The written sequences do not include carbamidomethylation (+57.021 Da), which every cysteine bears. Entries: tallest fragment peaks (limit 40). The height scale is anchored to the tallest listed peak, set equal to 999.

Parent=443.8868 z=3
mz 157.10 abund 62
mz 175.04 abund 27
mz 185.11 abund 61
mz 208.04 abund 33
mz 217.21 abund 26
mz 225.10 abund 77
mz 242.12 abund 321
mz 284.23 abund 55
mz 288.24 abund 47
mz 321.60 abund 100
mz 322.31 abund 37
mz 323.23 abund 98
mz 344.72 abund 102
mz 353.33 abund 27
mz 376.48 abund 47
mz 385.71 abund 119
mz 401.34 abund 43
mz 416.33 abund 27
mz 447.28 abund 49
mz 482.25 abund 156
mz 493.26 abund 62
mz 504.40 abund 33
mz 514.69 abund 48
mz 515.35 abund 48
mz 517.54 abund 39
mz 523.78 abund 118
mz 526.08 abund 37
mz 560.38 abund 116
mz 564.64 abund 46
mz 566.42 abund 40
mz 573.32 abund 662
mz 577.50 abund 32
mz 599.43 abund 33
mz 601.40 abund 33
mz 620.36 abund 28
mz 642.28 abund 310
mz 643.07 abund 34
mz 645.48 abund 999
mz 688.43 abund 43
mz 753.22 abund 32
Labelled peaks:
y3 +CFR: 482.25
y4 +C: 642.28
y4^2: 321.60
y5^2 +Q: 385.71
y7^2 +YL: 523.78
y8^2 +V: 573.32
b2 +AI: 185.11
b3 +V: 284.23
b4 +Y: 447.28
b5 +L: 560.38
b6 +Q: 688.43
b6^2: 344.72
Candidates:
#1 AIVYLQCCFR	99%
Modifications: only the fixed ones
Calculated mass: 1328.6369 Da
Precursor error: +1.2 ppm
Measured neutral mass: 1328.639 Da
Order not fixed by the main ion series: A1-I2, C8-R10

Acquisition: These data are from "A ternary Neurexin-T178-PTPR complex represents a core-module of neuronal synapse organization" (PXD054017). Organisms in this study: Mus musculus and Rattus norvegicus. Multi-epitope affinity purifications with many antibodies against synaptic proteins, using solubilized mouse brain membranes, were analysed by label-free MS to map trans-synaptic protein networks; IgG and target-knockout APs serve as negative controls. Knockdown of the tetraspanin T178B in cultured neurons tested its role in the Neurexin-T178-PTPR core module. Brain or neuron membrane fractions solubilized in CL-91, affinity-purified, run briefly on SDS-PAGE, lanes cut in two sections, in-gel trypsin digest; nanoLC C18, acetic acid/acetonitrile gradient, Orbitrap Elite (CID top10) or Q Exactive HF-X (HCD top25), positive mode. The proteins had been digested by trypsin. For these spectra the fragmentation method was CID. Fragment tolerance: 0.5 m/z.